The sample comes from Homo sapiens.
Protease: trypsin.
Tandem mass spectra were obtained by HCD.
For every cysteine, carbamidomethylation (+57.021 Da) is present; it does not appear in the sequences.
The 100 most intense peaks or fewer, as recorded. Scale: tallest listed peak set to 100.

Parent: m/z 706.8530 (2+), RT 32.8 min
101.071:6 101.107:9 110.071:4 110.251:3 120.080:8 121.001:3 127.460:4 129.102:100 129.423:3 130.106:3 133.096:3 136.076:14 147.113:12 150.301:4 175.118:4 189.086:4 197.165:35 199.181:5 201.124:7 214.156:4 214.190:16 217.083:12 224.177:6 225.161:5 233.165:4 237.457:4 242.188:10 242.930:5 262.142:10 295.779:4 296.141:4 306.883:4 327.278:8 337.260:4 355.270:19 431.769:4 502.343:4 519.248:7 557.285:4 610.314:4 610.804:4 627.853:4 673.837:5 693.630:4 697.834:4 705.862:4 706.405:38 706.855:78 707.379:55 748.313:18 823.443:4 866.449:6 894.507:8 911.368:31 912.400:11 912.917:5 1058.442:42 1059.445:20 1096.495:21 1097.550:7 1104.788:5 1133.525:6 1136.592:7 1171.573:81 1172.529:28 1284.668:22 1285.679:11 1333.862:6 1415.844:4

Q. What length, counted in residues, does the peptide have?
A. Its length is 11 residues.

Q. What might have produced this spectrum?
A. KILFYNDEQDK
Confidence: 0.99

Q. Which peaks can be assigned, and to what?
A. 147.113 [y1 +K] | 262.142 [y2 +D] | 519.248 [y4 +EQ] | 748.313 [y6 +ND] | 911.368 [y7 +Y] | 1058.442 [y8 +F] | 242.188 [b2 +KI] | 355.270 [b3 +L] | 502.343 [b4 +F] | 129.102 [y1-H2O] | 224.177 [b2-H2O] | 225.161 [b2-NH3] | 337.260 [b3-H2O] | 101.107 [a1] | 214.190 [a2] | 327.278 [a3] | 706.855 [precursor++] | 101.071 [imm. Q] | 120.080 [imm. F] | 136.076 [imm. Y] | 130.106 [y1-H2O M+1] | 1059.445 [y8 M+1]